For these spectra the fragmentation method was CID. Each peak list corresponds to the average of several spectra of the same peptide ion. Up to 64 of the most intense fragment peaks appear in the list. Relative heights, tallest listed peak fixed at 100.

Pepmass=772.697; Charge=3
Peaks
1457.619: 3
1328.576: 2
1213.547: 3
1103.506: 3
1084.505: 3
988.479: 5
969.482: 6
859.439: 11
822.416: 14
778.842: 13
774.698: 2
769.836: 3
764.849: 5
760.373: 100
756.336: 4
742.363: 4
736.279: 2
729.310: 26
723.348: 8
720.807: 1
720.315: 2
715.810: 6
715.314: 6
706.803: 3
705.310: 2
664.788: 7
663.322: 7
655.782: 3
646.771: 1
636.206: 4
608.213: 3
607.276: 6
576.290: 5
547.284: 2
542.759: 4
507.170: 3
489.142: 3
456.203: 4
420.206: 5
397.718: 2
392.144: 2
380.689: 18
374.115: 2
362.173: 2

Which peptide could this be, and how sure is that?
AGFPHNVVFDEDEVPSGVDASK
How sure: 99%

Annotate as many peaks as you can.
362.173: b7++ | 374.115: int. EDE | 380.689: y8++ | 392.144: int. FDE | 420.206: y4 | 456.203: int. PSGVD | 489.142: int. DEDE | 507.170: int. FDED | 542.759: b10++ | 547.284: int. PHNVV | 576.290: y6 | 607.276: b11++ | 655.782: b12-H2O++ | 663.322: y7 | 664.788: b12++ | 723.348: b7 | 729.310: b13++ | 742.363: y8-H2O | 760.373: y8 | 769.836: b14-H2O++ | 778.842: b14++ | 822.416: b8 | 859.439: y9 | 969.482: b9 | 988.479: y10 | 1084.505: b10 | 1103.506: y11 | 1213.547: b11 | 1328.576: b12 | 1457.619: b13

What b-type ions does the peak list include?
b7, b8, b9, b10, b11, b12, b13 and b14.